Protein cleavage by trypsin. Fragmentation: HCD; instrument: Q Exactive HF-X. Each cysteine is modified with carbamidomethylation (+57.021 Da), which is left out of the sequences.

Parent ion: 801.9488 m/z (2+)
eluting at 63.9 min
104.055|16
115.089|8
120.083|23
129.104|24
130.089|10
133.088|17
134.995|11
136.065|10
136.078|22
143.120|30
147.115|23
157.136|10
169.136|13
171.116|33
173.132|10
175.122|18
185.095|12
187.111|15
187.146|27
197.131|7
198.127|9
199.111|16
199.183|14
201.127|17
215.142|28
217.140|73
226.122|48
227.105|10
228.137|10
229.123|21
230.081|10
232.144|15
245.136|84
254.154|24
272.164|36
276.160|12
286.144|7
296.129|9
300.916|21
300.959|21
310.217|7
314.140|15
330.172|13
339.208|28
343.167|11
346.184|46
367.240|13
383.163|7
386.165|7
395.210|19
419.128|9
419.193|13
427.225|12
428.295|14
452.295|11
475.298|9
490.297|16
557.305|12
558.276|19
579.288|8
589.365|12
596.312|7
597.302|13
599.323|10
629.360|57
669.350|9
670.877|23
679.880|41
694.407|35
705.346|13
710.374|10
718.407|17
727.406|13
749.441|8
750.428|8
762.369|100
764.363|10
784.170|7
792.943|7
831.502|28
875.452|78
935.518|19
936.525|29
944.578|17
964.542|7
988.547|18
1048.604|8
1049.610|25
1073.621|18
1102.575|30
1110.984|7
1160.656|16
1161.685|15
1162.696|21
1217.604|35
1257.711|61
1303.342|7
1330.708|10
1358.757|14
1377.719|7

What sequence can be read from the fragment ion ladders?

Precursor m/z 801.9488, charge 2+, neutral mass 1601.883 Da.

Start at 19.018 (water plus a proton) and follow the y series from the C-terminus:
y1 147.115: +128.097 = K
y2 276.160: +129.045 = E
y4 490.297: +214.137 = a gap (could be L/I + T, in either order)
y5 589.365: +99.068 = V
y6 718.407: +129.042 = E
y7 831.502: +113.095 = L/I
y8 944.578: +113.076 = L/I
y9 1073.621: +129.043 = E
y10 1160.656: +87.035 = S
y11 1257.711: +97.055 = P
y12 1358.757: +101.046 = T
From the end of the y ladder to the whole peptide (MH+): 244.13 = a gap (could be F + P, or L/I + M, in either order)

b ions: N-terminus first, starting mass one proton (1.007):
b2 245.136: +244.129 = a gap (could be F + P, or L/I + M, in either order)
b3 346.184: +101.048 = T

So far the sequence reads <gap 244.129>TPSELLEV<gap 214.137>EK, with masses in place of the unread parts. L stands for leucine or isoleucine, which have the same mass.

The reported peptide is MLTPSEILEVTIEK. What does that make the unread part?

244.129 Da is ML, whose residues add up to 244.125.
214.137 Da is TI, whose residues add up to 214.132.
Its calculated mass is 1601.859 Da, and the precursor gives 1601.883.

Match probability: 0.99
Fragment assignments: 147.115 y1, 276.160 y2, 490.297 y4, 589.365 y5, 718.407 y6, 831.502 y7, 944.578 y8, 1073.621 y9, 1160.656 y10, 1257.711 y11, 629.360 y11++, 1358.757 y12, 679.880 y12++, 245.136 b2, 346.184 b3, 129.104 y1-H2O, 130.089 y1-NH3, 670.877 y12-H2O++, 217.140 a2, 792.943 p-H2O++, 286.144 int TPS, 296.129 int PSE-H2O, 314.140 int PSE, 330.172 int SEI, 427.225 int PSEI, 669.350 int PSEILE, 104.055 imm. M